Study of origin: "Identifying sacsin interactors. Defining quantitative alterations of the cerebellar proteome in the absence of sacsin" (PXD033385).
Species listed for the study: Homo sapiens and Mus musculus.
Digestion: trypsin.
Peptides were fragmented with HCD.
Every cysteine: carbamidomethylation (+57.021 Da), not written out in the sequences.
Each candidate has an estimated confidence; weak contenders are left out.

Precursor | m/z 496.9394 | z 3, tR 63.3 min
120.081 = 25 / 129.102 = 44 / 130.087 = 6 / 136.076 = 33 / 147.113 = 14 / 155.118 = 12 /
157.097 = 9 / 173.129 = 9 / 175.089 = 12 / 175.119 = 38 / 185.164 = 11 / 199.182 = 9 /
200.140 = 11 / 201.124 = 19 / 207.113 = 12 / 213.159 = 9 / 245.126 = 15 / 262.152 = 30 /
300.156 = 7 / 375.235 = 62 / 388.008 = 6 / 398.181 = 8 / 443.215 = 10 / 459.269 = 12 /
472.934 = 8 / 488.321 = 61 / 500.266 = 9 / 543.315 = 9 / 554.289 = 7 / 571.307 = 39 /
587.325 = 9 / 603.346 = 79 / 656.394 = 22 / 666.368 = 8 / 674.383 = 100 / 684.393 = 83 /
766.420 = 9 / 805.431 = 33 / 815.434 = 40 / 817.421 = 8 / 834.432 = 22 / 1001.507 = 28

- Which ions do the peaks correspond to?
  175.12 = y1+ +R | 262.15 = y2+ +S | 375.24 = y3+ +L | 488.32 = y4+ +I | 603.35 = y5+ +D | 674.38 = y6+ +A | 805.43 = y7+ +M | 500.27 = b4+ | 571.31 = b5+ +A | 684.39 = b6+ +L | 815.43 = b7+ +M | 1001.51 = b9+ +AD | 245.13 = y2-NH3+ | 543.32 = a5+ | 656.39 = a6+ | 173.13 = internal LS-CO | 201.12 = internal LS | 300.16 = internal ADI | 443.22 = internal LEEA

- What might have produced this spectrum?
  KLEEALMADILSR (high)

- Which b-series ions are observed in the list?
  b4, b5, b6, b7 and b9.

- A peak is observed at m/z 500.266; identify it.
  The peak at m/z 500.266 is the ion b4+, which here means the first 4 residues (KLEE), charge 1+.